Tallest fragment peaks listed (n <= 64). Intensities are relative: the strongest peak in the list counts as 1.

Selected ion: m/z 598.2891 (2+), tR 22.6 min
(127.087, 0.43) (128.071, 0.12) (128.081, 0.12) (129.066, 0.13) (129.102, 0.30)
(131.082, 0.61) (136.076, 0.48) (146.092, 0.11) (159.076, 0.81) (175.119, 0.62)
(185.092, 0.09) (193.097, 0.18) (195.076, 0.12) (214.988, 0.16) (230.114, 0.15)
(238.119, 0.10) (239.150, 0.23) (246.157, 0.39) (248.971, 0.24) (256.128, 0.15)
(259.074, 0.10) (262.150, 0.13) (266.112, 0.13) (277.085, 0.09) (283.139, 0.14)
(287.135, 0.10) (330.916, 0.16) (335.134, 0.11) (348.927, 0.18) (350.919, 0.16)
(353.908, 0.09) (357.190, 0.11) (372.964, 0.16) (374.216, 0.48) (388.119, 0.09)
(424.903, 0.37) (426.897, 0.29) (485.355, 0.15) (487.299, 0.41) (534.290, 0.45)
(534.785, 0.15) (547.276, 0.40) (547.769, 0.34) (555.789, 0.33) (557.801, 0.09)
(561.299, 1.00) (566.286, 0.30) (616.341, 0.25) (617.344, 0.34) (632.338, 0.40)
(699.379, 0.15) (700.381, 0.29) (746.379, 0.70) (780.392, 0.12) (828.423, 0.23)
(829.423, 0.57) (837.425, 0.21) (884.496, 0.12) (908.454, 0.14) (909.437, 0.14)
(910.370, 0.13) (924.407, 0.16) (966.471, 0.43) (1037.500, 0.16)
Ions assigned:
175.119 → y1
262.150 → y2
561.299 → y5
632.338 → y6
746.379 → y7
909.437 → y8
966.471 → y9
1037.500 → y10
159.076 → b2
230.114 → b3
287.135 → b4
131.082 → a2
283.139 → internal NAP
335.134 → internal GYN
136.076 → immonium Y
Ranked matches:
1. SAAGYNAPTTSR [99%]
Molecular formula: C49H78N16O19
Theoretical neutral mass: 1194.5629 Da
Precursor mass error: +0.6 ppm
Matched intensity: 36%
Backbone bonds with an ion: 8 of 11
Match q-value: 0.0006
Taxon: Salpingoeca rosetta
Precursor neutral mass: 1194.564 Da

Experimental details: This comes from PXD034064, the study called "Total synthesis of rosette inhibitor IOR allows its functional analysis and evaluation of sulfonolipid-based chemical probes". Peptides were generated by digestion with trypsin.